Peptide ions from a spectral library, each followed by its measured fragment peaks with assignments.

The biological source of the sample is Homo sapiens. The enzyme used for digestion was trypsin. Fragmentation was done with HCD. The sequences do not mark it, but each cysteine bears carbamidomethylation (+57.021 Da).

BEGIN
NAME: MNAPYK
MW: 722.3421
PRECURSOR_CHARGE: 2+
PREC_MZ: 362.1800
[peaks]
273.15	100
592.31	45 "y5"
478.27	24 "y4"
407.23	24 "y3"
185.06	23
575.28	15 "y5-17"
246.09	10 "b2"
310.18	7 "y2"
243.10	7
339.09	7
329.66	7
353.67	6 "precursor-17^2"
147.11	6 "y1"
159.07	5
201.07	5
229.06	4 "b2-17"
333.17	4
338.81	4
261.12	4 "int(PY)"
117.05	4
129.10	4 "y1-18"
130.09	2 "y1-17"
317.13	2 "b3"
233.13	2 "int(PY-28)"
149.02	2
315.16	2
321.08	2
404.36	2
338.18	2
389.22	1 "y3-18"
288.03	1
404.41	1
353.17	1 "precursor-18^2"
169.10	1 "int(AP)"
391.20	1
248.00	1
188.98	1
END
Estimated confidence: near certain

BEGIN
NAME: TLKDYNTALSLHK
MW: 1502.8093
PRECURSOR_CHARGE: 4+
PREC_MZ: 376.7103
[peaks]
187.14	100 "a2"
129.10	71 "y1-18"
484.29	70 "y4"
110.07	66 "imm(H)"
525.31	58
136.08	56 "imm(Y)"
597.37	52 "y5"
199.18	52
494.33	45
284.17	42 "y2"
101.07	26
120.08	24
638.39	23
266.16	23 "y2-18"
319.70	22
169.13	22
338.18	21 "int(SLH)"
173.13	20
157.13	20
145.10	20
185.13	19
137.12	19
394.25	18
147.11	18 "y1"
130.09	16 "y1-17"
128.11	16
325.23	15
133.13	15
251.15	15
668.41	14 "y6"
397.26	13 "y3"
215.14	13 "b2"
156.08	13
212.15	12
251.10	12
170.06	12
173.09	11
451.27	11 "int(LSLH)"
201.12	11
458.26	10 "b4"
299.19	10 "y5^2"
599.30	9
379.20	9
175.12	9
466.27	9 "y4-18"
541.33	9
297.17	9
227.17	8
507.29	8
159.09	8
197.13	8 "b2-18"
155.13	8
183.11	8
579.36	8 "y5-18"
442.27	8
244.13	8
242.65	7 "y4^2"
639.39	7
689.36	7
504.21	7
735.37	7 "b6"
667.39	7
605.36	7
604.27	7
END
Estimated confidence: near certain

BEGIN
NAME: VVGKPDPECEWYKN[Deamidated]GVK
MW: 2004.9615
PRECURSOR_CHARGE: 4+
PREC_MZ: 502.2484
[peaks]
129.10	100 "y1-18"
705.82	51 "y11^2"
186.12	39 "int(GK)"
171.15	36 "a2"
418.23	30 "y4"
303.20	20 "y3"
213.09	18 "int(PD)"
147.11	16 "y1"
812.36	12 "y13^2 isotope"
709.39	11 "y6"
811.86	11 "y13^2"
185.09	11 "int(PD-28)"
130.09	11 "y1-17"
227.10	10 "int(PE)"
546.32	10 "y5"
159.09	9 "imm(W)"
895.46	9 "y7"
751.30	9
199.14	8 "b2"
1184.54	7 "y9"
516.17	7 "int(PECE)"
225.20	7
763.33	6 "y12^2"
398.20	6 "int(GKPD)"
199.11	6 "int(PE-28)"
400.22	6 "y4-18"
223.15	6
751.42	6
1024.50	6 "y8"
387.13	5 "int(PEC)"
1108.44	5
696.81	5 "y11-18^2"
592.77	5 "y9^2"
497.27	5
136.08	5 "imm(Y)"
1410.63	5 "y11"
244.16	5
169.10	5
743.44	4
110.07	4
702.25	4 "int(PECEW)"
613.37	4
290.08	4 "int(EC)"
476.16	4 "int(CEW)"
439.18	4 "int(PDPE)"
865.32	4 "int(PECEWY)"
1313.58	3 "y10"
141.10	3
175.12	3
687.81	3
728.25	3 "int(PDPECE)"
251.15	3
246.18	3 "y2"
285.19	3 "y3-18"
292.16	3 "int(YK)"
1264.53	3
133.04	3 "imm(C(cam))"
128.11	3
1012.44	3
674.26	3
648.29	3 "y10-18^2"
993.41	3
541.58	3 "y13^3"
233.15	2
END
Estimated confidence: near certain

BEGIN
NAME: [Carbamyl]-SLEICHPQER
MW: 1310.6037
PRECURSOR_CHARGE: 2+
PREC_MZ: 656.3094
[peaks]
529.27	100 "y4"
826.36	75 "y6"
939.45	53 "y7"
226.12	53 "b2-18"
666.33	48 "y5"
373.17	40 "b3"
175.12	34 "y1"
1068.49	32 "y8"
147.11	26
613.31	24
330.17	24
173.13	21
201.12	21
347.14	19
243.13	18 "int(LE)"
129.10	18
315.20	16
305.13	16
639.29	14
244.13	14 "b2"
136.08	13
512.25	13 "y4-17"
413.69	13 "y6^2"
248.10	13
130.09	12
1052.52	12
290.11	11
298.10	11 "int(CH)"
882.34	10
260.20	10
470.23	10 "y7^2"
333.67	9 "y5^2"
391.20	9
215.14	9 "int(LE-28)"
634.81	9
262.12	8
486.26	8 "b4"
811.31	8
367.20	8
1137.60	7
310.18	7
809.34	7 "y6-17"
304.16	7 "y2"
255.15	7
525.74	6 "y8-18^2"
534.75	6 "y8^2"
1011.60	6
218.15	6
120.08	6
922.41	6
158.09	6 "y1-17"
1050.48	6 "y8-18"
570.16	5
270.10	5 "int(CH-28)"
355.16	5 "b3-18"
595.29	5
173.06	5
356.15	5
131.05	5 "b1"
538.27	5
432.22	5 "y3"
392.19	5
1165.60	5
301.11	5
END
Estimated confidence: near certain

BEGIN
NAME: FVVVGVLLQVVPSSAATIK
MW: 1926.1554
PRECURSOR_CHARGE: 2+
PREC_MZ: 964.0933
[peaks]
774.44	100 "y8"
873.51	60 "y9"
1213.73	42 "y12"
1100.64	41 "y11"
972.58	36 "y10"
502.31	32 "b5"
346.21	31 "b3"
247.15	29 "b2"
615.39	27
403.24	25
1326.81	25 "y13"
601.37	24 "b6"
714.46	20 "b7"
1083.61	20 "y11-17"
1483.90	15 "y15 isotope"
728.48	14
219.15	14 "a2"
827.55	13 "b8"
1482.90	13 "y15"
256.17	12 "int(VVG)"
497.24	12
355.24	12 "int(LLQ)"
1054.68	9 "b10"
955.60	9 "b9"
474.31	9 "a5"
457.28	7
573.38	7 "a6"
369.25	6 "int(VGVL)"
515.25	6 "int(PSSAAT)"
516.32	6
570.37	6
361.25	6 "y3"
270.18	6 "int(GVL)"
482.34	6
304.17	6
686.46	6
383.27	6 "int(GVLL)"
120.08	6 "imm(F)"
1425.88	6 "y14"
301.19	6
629.41	5
468.32	5
327.24	5
610.32	5
414.20	5 "int(PSSAA)"
199.15	3 "int(VV)"
856.53	3
375.24	3
828.54	3
432.28	3 "y4"
454.30	3 "int(VLLQ)"
445.28	3 "b4"
1581.97	3 "y16"
757.44	3
587.40	3
756.43	3 "y8-18"
669.44	3
260.20	3 "y2"
610.40	3
590.35	3 "y6"
628.33	3
556.35	3
572.38	3
809.54	2 "b8-18"
END
Estimated confidence: near certain